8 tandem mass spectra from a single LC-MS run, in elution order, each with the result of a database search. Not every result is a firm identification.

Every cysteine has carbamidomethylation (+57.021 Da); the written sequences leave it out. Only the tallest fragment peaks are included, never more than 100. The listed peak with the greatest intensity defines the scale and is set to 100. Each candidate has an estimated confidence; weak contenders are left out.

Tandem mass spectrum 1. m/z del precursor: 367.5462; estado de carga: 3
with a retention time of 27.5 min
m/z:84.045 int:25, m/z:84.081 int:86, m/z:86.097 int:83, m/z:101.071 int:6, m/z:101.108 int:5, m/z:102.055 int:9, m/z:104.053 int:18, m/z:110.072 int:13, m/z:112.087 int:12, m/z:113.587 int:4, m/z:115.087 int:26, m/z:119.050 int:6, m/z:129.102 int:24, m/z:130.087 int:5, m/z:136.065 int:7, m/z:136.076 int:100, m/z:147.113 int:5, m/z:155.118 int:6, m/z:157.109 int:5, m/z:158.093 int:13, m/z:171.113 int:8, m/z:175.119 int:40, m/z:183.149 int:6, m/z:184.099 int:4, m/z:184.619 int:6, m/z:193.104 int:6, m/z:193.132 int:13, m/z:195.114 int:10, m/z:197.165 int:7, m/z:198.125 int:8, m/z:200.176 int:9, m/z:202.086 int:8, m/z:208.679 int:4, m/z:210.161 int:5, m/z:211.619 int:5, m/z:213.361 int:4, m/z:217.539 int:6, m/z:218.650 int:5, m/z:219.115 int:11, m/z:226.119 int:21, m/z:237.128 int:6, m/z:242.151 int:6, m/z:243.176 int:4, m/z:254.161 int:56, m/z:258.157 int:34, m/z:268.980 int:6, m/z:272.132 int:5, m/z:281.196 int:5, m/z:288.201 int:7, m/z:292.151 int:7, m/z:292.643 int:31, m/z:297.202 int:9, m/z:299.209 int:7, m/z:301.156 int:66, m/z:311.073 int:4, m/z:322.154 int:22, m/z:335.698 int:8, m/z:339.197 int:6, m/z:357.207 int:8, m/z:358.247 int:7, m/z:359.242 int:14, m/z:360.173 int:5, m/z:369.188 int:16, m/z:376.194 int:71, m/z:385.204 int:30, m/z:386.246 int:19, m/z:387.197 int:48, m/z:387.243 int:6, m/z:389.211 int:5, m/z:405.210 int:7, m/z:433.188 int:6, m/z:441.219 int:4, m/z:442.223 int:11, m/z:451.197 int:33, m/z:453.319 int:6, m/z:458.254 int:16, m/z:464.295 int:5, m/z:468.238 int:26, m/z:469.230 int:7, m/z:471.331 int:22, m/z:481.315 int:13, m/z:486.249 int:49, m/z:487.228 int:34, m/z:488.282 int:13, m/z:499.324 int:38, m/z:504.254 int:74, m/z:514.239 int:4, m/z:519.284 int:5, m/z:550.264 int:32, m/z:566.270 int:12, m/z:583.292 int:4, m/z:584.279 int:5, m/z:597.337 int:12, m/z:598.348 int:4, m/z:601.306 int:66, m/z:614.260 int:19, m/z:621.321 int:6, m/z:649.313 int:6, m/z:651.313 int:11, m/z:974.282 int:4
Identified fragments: 175.12: y1 +R | 376.19: y3 +SN | 504.25: y4 +Q | 601.31: y5 +P | 301.16: y5++ | 299.21: b3 +KVA | 499.32: b5 +SI | 157.11: y1-H2O | 158.09: y1-NH3 | 487.23: y4-NH3 | 583.29: y5-H2O | 584.28: y5-NH3 | 292.15: y5-H2O++ | 292.64: y5-NH3++ | 210.16: b2-H2O | 281.20: b3-H2O | 184.62: b4-H2O++ | 481.32: b5-H2O | 101.11: a1 | 200.18: a2 | 471.33: a5 | 84.05: imm(Q-NH3) | 84.08: imm(K-NH3) | 86.10: imm(L/I) | 101.07: imm(Q) | 112.09: imm(R-NH3)
Rank 1: KVASIPQSNR via the M+1 peak (0.99)
Calculated monoisotopic mass: 1098.6146 Da
Cleavages seen: 5 of 9
Order not fixed by the main ion series: K1-A3, S4-I5, S8-N9

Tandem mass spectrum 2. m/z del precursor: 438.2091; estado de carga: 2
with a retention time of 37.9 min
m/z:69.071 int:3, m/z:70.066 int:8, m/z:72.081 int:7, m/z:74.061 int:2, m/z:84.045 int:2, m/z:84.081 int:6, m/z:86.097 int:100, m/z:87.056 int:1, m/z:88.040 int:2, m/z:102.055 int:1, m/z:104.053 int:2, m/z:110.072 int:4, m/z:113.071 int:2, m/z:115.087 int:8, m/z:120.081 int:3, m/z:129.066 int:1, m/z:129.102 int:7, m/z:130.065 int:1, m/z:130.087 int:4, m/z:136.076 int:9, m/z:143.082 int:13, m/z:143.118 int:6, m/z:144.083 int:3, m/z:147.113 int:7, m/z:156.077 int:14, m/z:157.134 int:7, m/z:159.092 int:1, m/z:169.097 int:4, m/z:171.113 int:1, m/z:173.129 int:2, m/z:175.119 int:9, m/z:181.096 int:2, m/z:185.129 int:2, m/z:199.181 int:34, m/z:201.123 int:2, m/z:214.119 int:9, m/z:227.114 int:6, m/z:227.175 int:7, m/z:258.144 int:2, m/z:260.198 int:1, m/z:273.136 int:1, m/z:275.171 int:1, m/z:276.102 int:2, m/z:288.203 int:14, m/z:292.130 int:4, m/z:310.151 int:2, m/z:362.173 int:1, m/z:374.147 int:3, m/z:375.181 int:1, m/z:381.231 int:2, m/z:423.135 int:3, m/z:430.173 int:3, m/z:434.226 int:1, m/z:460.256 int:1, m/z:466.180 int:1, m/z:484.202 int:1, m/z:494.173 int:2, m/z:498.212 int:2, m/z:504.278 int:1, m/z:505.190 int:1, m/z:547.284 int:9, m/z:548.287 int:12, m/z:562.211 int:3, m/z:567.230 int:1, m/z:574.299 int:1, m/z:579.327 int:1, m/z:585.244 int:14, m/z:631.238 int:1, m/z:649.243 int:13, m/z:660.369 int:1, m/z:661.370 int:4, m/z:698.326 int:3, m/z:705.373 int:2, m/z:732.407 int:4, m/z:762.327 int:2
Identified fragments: 156.08: y1 +H | 227.11: y2 +A | 374.15: y3 +M(ox) | 505.19: y4 +M | 562.21: y5 +G | 649.24: y6 +S | 762.33: y7 +L | 227.18: b2 +IL | 310.15: y3-CH4SO | 498.21: y5-CH4SO | 585.24: y6-CH4SO | 631.24: y6-H2O | 698.33: y7-CH4SO | 199.18: a2 | 173.13: internal-LS-CO | 201.12: internal-LS | 258.14: internal-LSG | 276.10: internal-SGM | 423.14: internal-SGMM(ox) | 86.10: imm(L/I) | 104.05: imm(M) | 110.07: imm(H)
Rank 1: ILSGMM(ox)AH (0.80); alternatively ILSGM(ox)MAH (0.15)

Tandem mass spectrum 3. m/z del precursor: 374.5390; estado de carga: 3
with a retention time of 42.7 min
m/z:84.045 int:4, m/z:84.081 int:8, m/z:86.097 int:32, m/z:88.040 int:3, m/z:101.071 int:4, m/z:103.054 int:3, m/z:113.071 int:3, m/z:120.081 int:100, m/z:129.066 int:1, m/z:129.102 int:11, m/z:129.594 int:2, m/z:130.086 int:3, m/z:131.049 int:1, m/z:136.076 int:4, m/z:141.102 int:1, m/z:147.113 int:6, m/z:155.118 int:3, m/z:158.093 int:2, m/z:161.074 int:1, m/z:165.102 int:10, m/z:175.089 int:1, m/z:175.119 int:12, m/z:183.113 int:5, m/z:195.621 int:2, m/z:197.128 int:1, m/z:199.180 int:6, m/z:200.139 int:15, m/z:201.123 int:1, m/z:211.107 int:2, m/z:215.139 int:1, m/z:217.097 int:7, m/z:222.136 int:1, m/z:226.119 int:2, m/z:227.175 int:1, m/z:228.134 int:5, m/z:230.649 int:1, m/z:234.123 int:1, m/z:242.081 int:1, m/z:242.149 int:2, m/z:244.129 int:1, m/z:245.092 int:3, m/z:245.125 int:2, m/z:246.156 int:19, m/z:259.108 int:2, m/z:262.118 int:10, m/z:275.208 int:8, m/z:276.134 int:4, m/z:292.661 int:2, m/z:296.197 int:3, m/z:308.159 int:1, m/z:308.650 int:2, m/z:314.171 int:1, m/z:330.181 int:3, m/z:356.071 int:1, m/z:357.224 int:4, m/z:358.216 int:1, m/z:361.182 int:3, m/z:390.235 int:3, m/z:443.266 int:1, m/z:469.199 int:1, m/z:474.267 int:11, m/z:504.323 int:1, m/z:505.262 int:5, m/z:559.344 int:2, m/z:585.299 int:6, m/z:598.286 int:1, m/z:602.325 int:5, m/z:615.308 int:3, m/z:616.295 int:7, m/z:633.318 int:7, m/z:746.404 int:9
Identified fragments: 147.11: y1 +K | 275.21: y2 +K | 390.24: y3 +D | 195.62: y3++ | 505.26: y4 +D | 633.32: y5 +Q | 746.40: y6 +I | 262.12: b2 +FN | 129.10: y1-H2O | 130.09: y1-NH3 | 129.59: y2-NH3++ | 244.13: y4-H2O++ | 615.31: y5-H2O | 616.30: y5-NH3 | 308.16: y5-H2O++ | 308.65: y5-NH3++ | 245.09: b2-NH3 | 234.12: a2 | 199.18: internal-II-CO | 200.14: internal-NI-CO | 227.18: internal-II | 228.13: internal-NI | 242.15: internal-IQ | 84.05: imm(Q-NH3) | 84.08: imm(K-NH3) | 86.10: imm(L/I) | 88.04: imm(D) | 101.07: imm(Q) | 120.08: imm(F)
Rank 1: FNIIQDDKK via the M+1 peak (0.99)
Calculated monoisotopic mass: 1119.5924 Da
Cleavages seen: 7 of 8
Order not fixed by the main ion series: F1-N2

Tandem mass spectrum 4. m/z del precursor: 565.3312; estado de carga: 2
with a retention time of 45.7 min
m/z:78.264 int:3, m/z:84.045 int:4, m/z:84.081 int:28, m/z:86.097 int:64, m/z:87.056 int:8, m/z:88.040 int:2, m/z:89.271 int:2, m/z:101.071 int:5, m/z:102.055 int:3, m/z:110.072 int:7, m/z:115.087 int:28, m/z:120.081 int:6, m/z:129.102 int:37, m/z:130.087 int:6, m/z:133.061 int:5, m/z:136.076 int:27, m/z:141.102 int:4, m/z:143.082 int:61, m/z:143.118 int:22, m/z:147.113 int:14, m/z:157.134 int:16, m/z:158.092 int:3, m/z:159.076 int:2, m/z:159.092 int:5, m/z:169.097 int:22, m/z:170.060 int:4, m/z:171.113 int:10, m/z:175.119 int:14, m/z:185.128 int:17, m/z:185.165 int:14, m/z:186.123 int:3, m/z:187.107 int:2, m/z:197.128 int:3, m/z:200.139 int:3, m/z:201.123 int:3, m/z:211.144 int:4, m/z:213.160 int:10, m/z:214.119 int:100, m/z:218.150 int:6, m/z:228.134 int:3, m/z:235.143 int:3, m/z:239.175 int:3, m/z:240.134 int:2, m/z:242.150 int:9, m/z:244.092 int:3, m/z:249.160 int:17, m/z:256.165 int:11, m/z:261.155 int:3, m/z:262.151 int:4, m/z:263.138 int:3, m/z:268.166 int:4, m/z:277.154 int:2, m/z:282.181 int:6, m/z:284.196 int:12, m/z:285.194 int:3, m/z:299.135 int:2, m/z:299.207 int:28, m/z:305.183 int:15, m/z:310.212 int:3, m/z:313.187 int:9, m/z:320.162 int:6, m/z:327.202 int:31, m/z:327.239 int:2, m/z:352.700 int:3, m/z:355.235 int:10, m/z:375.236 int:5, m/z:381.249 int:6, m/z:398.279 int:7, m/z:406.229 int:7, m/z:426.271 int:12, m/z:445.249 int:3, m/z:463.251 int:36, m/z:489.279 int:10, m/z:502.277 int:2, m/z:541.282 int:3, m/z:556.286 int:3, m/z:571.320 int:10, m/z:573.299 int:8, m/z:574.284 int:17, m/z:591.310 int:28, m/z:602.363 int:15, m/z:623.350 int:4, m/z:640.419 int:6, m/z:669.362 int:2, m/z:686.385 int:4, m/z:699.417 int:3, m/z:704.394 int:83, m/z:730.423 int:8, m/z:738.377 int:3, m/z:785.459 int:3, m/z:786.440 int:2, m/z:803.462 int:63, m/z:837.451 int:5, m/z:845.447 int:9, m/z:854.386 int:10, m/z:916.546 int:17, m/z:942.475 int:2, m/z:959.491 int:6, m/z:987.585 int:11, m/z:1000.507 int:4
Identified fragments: 147.11: y1 +K | 218.15: y2 +A | 305.18: y3 +S | 406.23: y4 +T | 463.25: y5 +G | 591.31: y6 +Q | 704.39: y7 +L | 352.70: y7++ | 803.46: y8 +V | 916.55: y9 +L | 987.59: y10 +A | 143.08: b2 +AA | 214.12: b3 +A | 327.20: b4 +L | 426.27: b5 +V | 129.10: y1-H2O | 130.09: y1-NH3 | 200.14: y2-H2O | 201.12: y2-NH3 | 573.30: y6-H2O | 574.28: y6-NH3 | 686.39: y7-H2O | 785.46: y8-H2O | 786.44: y8-NH3 | 115.09: a2 | 186.12: a3 | 299.21: a4 | 398.28: a5 | 157.13: internal-AL-CO | 159.08: internal-GT | 185.13: internal-AL | 185.17: internal-LV-CO | 213.16: internal-LV | 242.15: internal-LQ | 256.17: internal-AAL | 284.20: internal-ALV | 355.24: internal-AALV | 84.05: imm(Q-NH3) | 84.08: imm(K-NH3) | 86.10: imm(L/I) | 101.07: imm(Q)
Rank 1: AAALVLQGTSAK (0.99)
Calculated monoisotopic mass: 1128.6503 Da
Cleavages seen: 10 of 11
Order not fixed by the main ion series: none

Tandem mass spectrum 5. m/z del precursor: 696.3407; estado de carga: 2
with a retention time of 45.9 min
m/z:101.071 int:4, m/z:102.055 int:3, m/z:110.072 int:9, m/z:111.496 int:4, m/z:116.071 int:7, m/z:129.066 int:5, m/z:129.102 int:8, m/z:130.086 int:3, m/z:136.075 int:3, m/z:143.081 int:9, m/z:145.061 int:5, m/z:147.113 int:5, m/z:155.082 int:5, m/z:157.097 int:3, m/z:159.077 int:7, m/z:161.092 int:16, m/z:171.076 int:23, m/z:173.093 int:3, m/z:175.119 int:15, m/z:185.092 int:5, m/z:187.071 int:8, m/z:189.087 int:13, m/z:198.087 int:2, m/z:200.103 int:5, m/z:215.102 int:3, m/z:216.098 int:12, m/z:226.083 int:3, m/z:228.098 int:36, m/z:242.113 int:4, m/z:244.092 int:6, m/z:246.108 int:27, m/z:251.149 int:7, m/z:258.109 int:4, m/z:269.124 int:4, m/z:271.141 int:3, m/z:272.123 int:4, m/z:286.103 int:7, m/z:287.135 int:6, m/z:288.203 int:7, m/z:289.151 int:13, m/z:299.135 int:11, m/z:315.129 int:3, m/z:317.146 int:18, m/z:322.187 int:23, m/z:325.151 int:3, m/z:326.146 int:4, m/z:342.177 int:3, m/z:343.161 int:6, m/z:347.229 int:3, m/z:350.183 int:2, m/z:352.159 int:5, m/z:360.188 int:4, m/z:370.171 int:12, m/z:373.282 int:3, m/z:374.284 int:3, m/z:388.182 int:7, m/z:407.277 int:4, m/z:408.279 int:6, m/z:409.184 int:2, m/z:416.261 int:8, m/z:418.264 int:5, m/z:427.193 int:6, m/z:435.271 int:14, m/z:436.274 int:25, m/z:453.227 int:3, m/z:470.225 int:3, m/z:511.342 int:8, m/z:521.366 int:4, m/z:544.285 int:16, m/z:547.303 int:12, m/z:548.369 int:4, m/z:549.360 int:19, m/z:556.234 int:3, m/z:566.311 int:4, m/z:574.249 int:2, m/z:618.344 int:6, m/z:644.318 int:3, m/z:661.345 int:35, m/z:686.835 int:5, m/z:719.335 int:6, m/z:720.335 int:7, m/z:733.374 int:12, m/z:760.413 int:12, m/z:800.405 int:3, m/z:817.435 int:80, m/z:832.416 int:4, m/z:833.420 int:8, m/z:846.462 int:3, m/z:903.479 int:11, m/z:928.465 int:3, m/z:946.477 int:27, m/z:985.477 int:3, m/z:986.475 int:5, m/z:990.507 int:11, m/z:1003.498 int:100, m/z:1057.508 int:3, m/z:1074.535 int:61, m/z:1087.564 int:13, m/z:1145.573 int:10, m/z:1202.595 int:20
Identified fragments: 175.12: y1 +R | 288.20: y2 +L | 416.26: y3 +Q | 547.30: y4 +M | 661.35: y5 +N | 760.41: y6 +V | 817.44: y7 +G | 946.48: y8 +E | 1003.50: y9 +G | 1074.54: y10 +A | 1145.57: y11 +A | 1202.60: y12 +G | 189.09: b2 +TS | 246.11: b3 +G | 317.15: b4 +A | 388.18: b5 +A | 574.25: b7 +GE | 644.32: y5-NH3 | 800.41: y7-NH3 | 928.47: y8-H2O | 986.48: y9-NH3 | 1057.51: y10-NH3 | 171.08: b2-H2O | 228.10: b3-H2O | 299.14: b4-H2O | 370.17: b5-H2O | 427.19: b6-H2O | 556.23: b7-H2O | 161.09: a2 | 289.15: a4 | 360.19: a5 | 686.84: precursor-H2O++ | 129.07: internal-GA | 129.10: internal-GV-CO | 143.08: internal-AA | 145.06: internal-SG | 157.10: internal-GV | 159.08: internal-GE-CO | 187.07: internal-GE | 198.09: internal-SGA-H2O | 200.10: internal-GAA | 216.10: internal-SGA | 226.08: internal-GEG-H2O | 244.09: internal-GEG | 258.11: internal-AGE | 271.14: internal-GVN | 287.14: internal-SGAA | 315.13: internal-AGEG | 343.16: internal-GEGV | 101.07: imm(Q) | 102.06: imm(E)
Rank 1: TSGAAGEGVNMQLR via the M+1 peak (0.99)
Calculated monoisotopic mass: 1389.6671 Da
Cleavages seen: 12 of 13
Order not fixed by the main ion series: T1-S2

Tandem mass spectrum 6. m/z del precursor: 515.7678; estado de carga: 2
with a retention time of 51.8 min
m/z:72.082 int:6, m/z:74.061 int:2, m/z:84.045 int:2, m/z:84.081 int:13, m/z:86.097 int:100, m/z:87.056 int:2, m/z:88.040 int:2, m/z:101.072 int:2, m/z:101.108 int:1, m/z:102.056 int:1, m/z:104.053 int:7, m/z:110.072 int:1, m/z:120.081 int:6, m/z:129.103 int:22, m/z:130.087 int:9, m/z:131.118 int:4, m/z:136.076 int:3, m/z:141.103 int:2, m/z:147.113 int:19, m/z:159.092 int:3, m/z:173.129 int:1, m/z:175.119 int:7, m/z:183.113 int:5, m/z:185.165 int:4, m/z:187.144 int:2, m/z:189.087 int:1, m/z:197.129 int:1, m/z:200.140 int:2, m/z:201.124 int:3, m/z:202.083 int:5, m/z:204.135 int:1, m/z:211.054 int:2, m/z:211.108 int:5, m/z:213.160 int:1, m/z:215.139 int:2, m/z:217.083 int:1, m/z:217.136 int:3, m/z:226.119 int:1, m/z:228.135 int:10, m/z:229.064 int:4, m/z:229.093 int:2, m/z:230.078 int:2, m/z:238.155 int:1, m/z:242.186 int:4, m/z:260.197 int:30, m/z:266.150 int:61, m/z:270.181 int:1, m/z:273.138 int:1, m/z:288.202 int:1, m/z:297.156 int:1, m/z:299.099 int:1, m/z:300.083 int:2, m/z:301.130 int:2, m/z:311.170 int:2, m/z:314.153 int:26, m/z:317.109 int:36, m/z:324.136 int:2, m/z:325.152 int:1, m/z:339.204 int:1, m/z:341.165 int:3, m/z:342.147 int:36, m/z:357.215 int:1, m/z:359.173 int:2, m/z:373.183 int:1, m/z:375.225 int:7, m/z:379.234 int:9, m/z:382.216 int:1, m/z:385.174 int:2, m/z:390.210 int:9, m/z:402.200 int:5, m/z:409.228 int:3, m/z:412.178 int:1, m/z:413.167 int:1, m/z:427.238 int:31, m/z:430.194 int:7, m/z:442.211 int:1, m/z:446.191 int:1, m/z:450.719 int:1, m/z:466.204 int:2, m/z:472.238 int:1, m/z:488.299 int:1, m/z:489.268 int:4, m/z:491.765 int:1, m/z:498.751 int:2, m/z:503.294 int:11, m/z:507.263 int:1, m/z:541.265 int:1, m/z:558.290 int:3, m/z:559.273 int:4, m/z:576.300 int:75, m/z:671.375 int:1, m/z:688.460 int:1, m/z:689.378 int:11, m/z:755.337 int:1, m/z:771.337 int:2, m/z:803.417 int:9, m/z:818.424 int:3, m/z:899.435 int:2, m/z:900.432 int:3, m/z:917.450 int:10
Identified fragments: -
Rank 1: not identified

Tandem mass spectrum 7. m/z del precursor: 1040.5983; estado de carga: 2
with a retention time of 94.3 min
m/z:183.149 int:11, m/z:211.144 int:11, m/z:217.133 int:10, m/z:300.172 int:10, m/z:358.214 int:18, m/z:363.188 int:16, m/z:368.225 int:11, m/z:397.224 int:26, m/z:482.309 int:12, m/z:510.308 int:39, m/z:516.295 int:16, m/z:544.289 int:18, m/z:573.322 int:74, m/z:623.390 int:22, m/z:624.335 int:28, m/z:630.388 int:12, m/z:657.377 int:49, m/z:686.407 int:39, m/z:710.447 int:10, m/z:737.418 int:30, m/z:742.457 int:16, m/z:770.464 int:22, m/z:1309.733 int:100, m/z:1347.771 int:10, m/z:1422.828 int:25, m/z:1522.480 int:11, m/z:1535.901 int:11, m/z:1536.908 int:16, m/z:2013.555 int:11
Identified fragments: 363.19: y3 +SEK | 573.32: y5 +PI | 686.41: y6 +L | 1309.73: y12 | 1422.83: y13 +I | 1535.90: y14 +L | 358.21: b3 +FPL | 544.29: b4 +W | 657.38: b5 +L | 770.46: b6 +I | 217.13: a2 | 516.30: a4 | 183.15: internal-PL-CO | 211.14: internal-PL | 300.17: internal-LW | 397.22: internal-PLW | 510.31: internal-PLWL | 623.39: internal-PLWLI | 624.34: internal-PDQVAI | 1536.91: y14 isotope
Rank 1: FPLWLIPDQVAILPISEK via the M+1 peak (0.90)
Calculated monoisotopic mass: 2078.1816 Da
Cleavages seen: 7 of 17
Order not fixed by the main ion series: F1-L3, P7-I12, P14-I15, S16-K18

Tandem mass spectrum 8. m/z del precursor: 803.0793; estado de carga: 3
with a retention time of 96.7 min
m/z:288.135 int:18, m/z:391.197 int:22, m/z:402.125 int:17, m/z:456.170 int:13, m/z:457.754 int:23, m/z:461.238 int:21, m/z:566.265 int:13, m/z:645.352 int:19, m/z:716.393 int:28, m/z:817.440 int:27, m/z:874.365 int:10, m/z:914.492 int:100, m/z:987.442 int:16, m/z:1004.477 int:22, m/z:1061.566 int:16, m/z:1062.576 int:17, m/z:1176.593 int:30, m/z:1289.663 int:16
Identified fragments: 461.24: y5 | 645.35: y7 +AL | 716.39: y8 +A | 817.44: y9 +T | 914.49: y10 +P | 457.75: y10++ | 1061.57: y11 +F | 1176.59: y12 +D | 1289.66: y13 +L | 402.13: b4 | 1004.48: b9 | 874.37: b8-NH3 | 987.44: b9-NH3 | 391.20: internal-IYN | 1062.58: y11 isotope
Rank 1: DGNDVIYNLLLDFPTAALGGEAK via the M+1 peak (0.90)
Calculated monoisotopic mass: 2405.2115 Da
Cleavages seen: 10 of 22
Order not fixed by the main ion series: D1-D4, V5-L9, A17-L18, G19-K23

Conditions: In terms of species, the sample is from Segatella baroniae B14. Sample details: strain: B14; material: cells; medium: M2-B. Digested with trypsin. The spectra come from Q Exactive HF, and fragmentation was by HCD.